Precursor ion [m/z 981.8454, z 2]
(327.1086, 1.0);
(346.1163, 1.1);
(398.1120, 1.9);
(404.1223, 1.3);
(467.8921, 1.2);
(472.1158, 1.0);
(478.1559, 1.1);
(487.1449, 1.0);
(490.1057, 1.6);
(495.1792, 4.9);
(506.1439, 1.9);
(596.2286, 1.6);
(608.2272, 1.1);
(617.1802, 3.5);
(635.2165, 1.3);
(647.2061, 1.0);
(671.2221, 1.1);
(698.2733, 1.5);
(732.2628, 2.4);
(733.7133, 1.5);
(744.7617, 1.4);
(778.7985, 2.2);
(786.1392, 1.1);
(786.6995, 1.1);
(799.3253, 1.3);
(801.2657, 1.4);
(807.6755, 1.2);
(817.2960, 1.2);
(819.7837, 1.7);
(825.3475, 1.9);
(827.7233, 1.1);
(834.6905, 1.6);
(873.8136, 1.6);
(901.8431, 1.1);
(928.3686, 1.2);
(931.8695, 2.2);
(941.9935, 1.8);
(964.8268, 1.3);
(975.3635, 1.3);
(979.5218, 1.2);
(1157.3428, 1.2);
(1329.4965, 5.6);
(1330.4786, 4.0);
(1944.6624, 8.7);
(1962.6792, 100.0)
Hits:
* QGC(+57.02)C(+57.02)QPSC(+57.02)C(+57.02)QTTC(+57.02)C(+57.02)R - probable, 90%
Formula: C69H115N27O28S6
Mass error: +1.7 ppm
Share of listed intensity explained: 68%
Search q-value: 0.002
Measured neutral mass: 1961.676 Da
Order not fixed by the main ion series: Q1-C3, P6-C9, Q10-T11, C13-R15
Fragment ions: 1962.6792: p; 1329.4965: y10; 495.1792: y3; 617.1802: b5-NH3; 506.1439: b4; 825.3475: y6; 596.2286: y4; 801.2657: b7-NH3; 478.1559: y3-NH3; 346.1163: b3

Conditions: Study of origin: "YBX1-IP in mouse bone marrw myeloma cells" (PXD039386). Organism: Mus musculus. The sample: material: bone marrow myeloma cells; treatment: immunoprecipitation with anti-YBX1 antibody; extract: YBX1 immunoprecipitate, in-gel trypsin digest. Cleavage enzyme: trypsin. Fragment spectra were generated by CID and measured on Q Exactive HF.